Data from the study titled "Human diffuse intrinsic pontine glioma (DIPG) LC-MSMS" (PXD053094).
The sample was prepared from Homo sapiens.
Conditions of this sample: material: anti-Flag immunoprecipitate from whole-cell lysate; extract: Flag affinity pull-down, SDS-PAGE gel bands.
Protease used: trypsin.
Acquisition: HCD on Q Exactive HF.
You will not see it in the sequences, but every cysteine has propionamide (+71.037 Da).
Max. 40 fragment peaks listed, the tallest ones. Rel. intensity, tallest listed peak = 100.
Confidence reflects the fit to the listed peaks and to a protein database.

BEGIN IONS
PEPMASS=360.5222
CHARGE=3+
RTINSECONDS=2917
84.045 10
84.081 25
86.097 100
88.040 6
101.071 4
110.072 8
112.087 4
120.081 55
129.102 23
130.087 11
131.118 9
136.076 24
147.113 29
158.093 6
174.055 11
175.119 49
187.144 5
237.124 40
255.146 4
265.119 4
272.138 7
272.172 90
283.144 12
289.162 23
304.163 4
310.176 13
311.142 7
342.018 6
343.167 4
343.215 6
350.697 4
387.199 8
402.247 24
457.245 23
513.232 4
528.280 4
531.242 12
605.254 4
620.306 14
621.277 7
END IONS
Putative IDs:
* KTADDFLNR, very strong
PTMs: none | Chemical formula: C46H74N14O16 | Mass error: +3.7 ppm | Explained intensity: 46% | Source protein: Cyclin-H (CCNH, P51946) | Protein's organism: Homo sapiens | Precursor neutral mass: 1078.545 Da
Assignments: 84.081 (imm K-NH3), 86.097 (imm L/I), 88.040 (imm D), 112.087 (imm R-NH3), 120.081 (imm F), 158.093 (y1-NH3), 175.119 (y1), 272.138 (y2-NH3), 289.162 (y2), 387.199 (b7-H2O^2), 402.247 (y3), 513.232 (b5-H2O), 531.242 (b5)